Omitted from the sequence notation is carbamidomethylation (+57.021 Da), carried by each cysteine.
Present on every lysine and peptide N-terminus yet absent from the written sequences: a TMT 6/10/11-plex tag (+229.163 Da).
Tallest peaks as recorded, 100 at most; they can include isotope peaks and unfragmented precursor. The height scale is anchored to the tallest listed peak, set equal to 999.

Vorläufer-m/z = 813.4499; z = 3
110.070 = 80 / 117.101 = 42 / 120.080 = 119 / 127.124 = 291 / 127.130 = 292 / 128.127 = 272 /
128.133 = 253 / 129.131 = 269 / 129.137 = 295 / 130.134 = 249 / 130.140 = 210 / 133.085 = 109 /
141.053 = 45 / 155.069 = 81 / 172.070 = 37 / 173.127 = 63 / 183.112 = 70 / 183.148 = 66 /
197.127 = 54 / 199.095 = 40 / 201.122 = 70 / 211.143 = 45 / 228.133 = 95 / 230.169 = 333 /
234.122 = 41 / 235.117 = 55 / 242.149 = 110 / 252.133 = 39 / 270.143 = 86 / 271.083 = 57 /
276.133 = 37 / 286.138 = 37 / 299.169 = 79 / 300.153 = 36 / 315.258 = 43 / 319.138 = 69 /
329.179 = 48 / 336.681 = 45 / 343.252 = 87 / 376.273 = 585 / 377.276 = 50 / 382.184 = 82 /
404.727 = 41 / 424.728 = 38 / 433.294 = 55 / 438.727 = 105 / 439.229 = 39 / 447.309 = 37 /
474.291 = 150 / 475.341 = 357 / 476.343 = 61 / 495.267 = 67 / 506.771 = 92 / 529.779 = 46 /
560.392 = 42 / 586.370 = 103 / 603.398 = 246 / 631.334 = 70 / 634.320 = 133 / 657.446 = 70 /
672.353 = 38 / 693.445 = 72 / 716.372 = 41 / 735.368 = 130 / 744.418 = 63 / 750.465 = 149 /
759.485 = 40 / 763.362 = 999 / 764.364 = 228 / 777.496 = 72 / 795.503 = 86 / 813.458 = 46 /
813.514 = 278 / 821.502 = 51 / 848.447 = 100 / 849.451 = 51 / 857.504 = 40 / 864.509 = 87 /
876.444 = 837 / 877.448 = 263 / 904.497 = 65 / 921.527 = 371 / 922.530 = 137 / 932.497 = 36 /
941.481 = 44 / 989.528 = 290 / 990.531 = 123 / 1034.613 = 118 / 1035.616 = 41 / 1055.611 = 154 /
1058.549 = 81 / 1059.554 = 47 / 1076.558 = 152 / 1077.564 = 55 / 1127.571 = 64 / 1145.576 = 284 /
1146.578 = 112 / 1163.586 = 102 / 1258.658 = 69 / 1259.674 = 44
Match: IMCEILSSLQIGNFQVK
Probability: 0.99
Could also be: n/a
PTMs: only the fixed ones | Molecular formula: C103[13C]8H186N24[15N]2O30S2 | Precursor mass error: -8.2 ppm | Matched intensity: 77% | Backbone bonds with an ion: 15 of 16 | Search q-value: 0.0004
Assignments: 120.080 F immonium, 127.124 reporter, 127.130 reporter, 128.127 reporter, 128.133 reporter, 129.131 reporter, 129.137 reporter, 130.134 reporter, 130.140 reporter, 172.070 GN internal, 173.127 LS-CO internal, 183.112 LS-H2O internal, 201.122 LS internal, 228.133 QV internal, 230.169 tag ion, 242.149 LQ internal, 276.133 FQ internal, 299.169 QIG internal, 315.258 a1, 319.138 GNF internal, 329.179 SLQ internal, 343.252 b1, 376.273 y1, 377.276 y1 isotope, 474.291 b2, 475.341 y2, 476.343 y2 isotope, 586.370 y3-NH3, 603.398 y3, 634.320 b3, 735.368 a4, 750.465 y4, 763.362 b4, 764.364 b4 isotope, 848.447 a5, 849.451 a5 isotope, 864.509 y5, 876.444 b5, 877.448 b5 isotope, 904.497 y6-NH3, 921.527 y6, 922.530 y6 isotope, 989.528 b6, 990.531 b6 isotope, 1034.613 y7, 1035.616 y7 isotope, 1058.549 b7-H2O, 1059.554 b7-H2O isotope, 1076.558 b7, 1077.564 b7 isotope, 1145.576 b8-H2O, 1146.578 b8-H2O isotope, 1163.586 b8, 1258.658 b9-H2O

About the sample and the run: Digestion was done with trypsin. Fragmentation type: HCD.